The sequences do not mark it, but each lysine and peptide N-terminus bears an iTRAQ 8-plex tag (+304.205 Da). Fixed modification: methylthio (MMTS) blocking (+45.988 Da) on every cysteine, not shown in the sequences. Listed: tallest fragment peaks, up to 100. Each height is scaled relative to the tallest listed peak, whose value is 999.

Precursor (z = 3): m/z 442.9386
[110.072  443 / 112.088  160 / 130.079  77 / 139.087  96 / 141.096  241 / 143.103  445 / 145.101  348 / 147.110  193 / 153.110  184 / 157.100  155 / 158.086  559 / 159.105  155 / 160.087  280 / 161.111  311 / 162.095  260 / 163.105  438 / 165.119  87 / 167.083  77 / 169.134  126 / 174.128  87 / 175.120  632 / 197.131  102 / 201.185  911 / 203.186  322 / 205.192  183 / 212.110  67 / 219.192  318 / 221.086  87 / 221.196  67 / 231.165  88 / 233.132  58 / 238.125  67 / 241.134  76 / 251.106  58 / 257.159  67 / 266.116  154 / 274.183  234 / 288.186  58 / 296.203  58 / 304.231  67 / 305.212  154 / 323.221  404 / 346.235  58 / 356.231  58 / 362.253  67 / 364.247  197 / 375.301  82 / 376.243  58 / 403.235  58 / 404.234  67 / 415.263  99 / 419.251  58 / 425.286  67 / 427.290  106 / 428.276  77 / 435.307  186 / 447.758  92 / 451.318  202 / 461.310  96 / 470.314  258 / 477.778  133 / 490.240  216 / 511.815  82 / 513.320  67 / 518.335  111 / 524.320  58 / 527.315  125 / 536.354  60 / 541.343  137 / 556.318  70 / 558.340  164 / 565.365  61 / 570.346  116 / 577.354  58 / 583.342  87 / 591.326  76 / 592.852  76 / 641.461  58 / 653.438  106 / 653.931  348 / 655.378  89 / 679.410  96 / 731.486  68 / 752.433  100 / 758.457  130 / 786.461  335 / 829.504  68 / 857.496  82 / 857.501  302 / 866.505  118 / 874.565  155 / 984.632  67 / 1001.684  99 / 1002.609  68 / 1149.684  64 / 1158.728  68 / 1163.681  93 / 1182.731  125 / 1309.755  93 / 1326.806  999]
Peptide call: RNPNAPVVR
Match confidence: 0.90
Monoisotopic mass: 1325.7835 Da
Mass error: +7.9 ppm
Share of listed intensity explained: 27%
Bonds covered: 8 of 8
Protein: Pleckstrin homology domain-containing family A member 5 (PLEKHA5, Q9HAU0)
Protein positions: 164-172
Marked peaks: 175.120 y(1); 274.183 y(2); 470.314 y(4); 541.343 y(5); 655.378 y(6); 752.433 y(7); 866.505 y(8); 461.310 b(1); 231.165 b(1)^2+; 288.186 b(2)^2+; 786.461 b(4); 857.496 b(5); 477.778 b(6)^2+; 527.315 b(7)^2+; 257.159 y(2)-17; 356.231 y(3)-17; 524.320 y(5)-17; 558.340 b(2)-17; 758.457 a(4); 829.504 a(5); 1326.806 prec; 112.088 imm R-17; 305.212 whole tag

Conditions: Sample: Homo sapiens. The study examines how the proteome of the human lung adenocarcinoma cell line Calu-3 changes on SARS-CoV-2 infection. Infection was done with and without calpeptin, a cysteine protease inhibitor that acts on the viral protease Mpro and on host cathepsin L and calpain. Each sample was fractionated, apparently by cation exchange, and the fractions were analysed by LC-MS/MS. Experimental condition: strain: Calu-3; material: cells. The sample was digested using trypsin. Note that the instrument was TripleTOF 5600.